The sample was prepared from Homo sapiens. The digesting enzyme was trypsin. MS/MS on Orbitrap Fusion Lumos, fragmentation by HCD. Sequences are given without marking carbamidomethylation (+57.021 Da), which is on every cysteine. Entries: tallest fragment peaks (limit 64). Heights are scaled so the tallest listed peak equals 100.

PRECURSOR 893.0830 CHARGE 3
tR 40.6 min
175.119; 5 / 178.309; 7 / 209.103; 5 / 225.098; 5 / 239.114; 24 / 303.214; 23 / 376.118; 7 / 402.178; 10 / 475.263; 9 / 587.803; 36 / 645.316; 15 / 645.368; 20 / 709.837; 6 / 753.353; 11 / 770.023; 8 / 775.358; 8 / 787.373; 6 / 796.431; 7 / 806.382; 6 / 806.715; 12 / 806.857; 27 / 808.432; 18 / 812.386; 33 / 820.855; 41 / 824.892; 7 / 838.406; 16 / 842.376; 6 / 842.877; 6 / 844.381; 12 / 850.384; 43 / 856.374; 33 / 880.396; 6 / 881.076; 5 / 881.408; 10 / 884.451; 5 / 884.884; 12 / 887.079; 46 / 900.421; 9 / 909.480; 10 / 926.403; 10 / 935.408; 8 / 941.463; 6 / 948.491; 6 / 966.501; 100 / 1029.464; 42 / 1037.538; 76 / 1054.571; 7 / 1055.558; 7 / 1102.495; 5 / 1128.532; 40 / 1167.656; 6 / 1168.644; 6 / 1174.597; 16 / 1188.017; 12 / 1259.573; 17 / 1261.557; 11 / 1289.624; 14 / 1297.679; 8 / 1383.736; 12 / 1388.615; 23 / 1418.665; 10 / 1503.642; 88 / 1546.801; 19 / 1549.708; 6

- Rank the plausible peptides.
  1. (ac)-AEPRQEFEVMEDHAGTYGLGDRK	0.99

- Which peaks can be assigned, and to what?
  HA internal: 209.103
y2: 303.214
MED internal: 376.118
y4: 475.263
y11²⁺: 587.803
y12²⁺: 645.316
y6: 645.368
y13²⁺: 709.837
b6: 753.353
y14²⁺: 775.358
PRQEFE internal: 787.373
y7: 808.432
y21³⁺: 812.386
b13²⁺: 820.855
y15²⁺: 824.892
b14²⁺: 856.374
b15²⁺: 884.884
precursor-H2O³⁺: 887.079
b7: 900.421
y8: 909.480
b16-H2O²⁺: 926.403
b16²⁺: 935.408
y9-H2O: 948.491
y9: 966.501
b8: 1029.464
y10: 1037.538
b9: 1128.532
y11: 1174.597
b21²⁺: 1188.017
b10: 1259.573
y12: 1289.624
b11: 1388.615
y13: 1418.665
b12: 1503.642
y14: 1549.708